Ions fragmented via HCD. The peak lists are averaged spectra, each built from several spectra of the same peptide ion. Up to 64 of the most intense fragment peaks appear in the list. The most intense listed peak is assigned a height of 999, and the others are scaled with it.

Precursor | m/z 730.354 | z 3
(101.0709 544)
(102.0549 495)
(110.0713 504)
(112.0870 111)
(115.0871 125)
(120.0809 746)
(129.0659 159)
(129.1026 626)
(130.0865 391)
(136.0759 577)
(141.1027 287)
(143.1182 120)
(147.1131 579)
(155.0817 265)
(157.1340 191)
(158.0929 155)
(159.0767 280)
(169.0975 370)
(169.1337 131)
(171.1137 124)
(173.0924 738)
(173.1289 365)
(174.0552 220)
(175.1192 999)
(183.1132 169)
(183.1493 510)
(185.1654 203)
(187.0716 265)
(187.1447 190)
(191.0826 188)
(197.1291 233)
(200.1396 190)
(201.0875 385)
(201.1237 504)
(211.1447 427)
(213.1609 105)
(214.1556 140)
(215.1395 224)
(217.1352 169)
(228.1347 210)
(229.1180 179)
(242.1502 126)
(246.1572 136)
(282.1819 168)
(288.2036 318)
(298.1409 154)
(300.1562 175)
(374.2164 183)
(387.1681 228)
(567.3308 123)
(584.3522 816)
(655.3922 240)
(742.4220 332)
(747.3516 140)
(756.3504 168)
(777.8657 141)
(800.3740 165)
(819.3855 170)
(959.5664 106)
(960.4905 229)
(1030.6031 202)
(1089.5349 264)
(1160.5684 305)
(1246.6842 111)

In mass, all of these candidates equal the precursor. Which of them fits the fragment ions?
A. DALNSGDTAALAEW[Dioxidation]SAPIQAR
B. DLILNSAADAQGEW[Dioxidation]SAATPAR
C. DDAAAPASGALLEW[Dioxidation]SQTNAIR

A, DALNSGDTAALAEW[Dioxidation]SAPIQAR. Ion matches (b and y): 11 for A, 3 for B and 2 for C.

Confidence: confident
Labelled peaks: 175.1192 = y_1+ | 584.3522 = y_5+ | 101.0709 = Imm-Q | 102.0549 = Imm-E | 742.4220 = y_7+ | 1160.5684 = y_10+ | 159.0767 = a_2+ | 187.0716 = b_2+ | 1089.5349 = y_9+ | 655.3922 = y_6+ | 960.4905 = y_8+ | 374.2164 = y_3+ | 300.1562 = b_3+ | 282.1819 = API internal | 158.0929 = y_1-NH3+ | 246.1572 = y_2+ | 567.3308 = y_5-NH3+ | 112.0870 = Imm-R-NH3